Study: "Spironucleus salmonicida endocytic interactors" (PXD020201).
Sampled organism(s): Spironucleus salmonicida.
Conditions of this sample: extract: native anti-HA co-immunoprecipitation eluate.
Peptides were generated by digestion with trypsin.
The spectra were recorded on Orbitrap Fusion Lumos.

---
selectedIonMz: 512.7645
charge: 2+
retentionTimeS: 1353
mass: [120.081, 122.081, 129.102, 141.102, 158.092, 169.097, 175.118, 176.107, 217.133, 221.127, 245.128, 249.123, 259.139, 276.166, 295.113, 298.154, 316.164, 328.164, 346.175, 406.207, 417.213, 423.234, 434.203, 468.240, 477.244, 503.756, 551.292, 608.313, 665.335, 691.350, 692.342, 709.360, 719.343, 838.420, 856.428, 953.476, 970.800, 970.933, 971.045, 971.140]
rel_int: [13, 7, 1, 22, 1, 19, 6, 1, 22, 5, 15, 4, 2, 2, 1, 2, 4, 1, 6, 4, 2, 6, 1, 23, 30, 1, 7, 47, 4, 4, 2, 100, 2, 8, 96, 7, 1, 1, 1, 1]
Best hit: APFTGQFTR
Est. probability: 99%
PTMs: none | Theoretical neutral mass: 1023.5138 Da | Share of listed intensity explained: 95% | Cleavages seen: 8 of 8 | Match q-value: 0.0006 | Observed mass: 1023.514 Da | Residues whose order the peaks leave open: none
Annotation:
120.081 imm(F)
141.102 a2
158.092 y1-NH3
169.097 b2
175.118 y1
217.133 int PF-CO
221.127 int FT-CO
245.128 int PF
249.123 int FT
259.139 y2-NH3
276.166 y2
298.154 b3-H2O
316.164 b3
346.175 y6-H2O++
406.207 y3-NH3
417.213 b4
423.234 y3
434.203 int FTGQ
468.240 y8-H2O++
477.244 y8++
503.756 precursor-H2O++
551.292 y4
608.313 y5
691.350 y6-H2O
709.360 y6
838.420 y7-H2O
856.428 y7
953.476 y8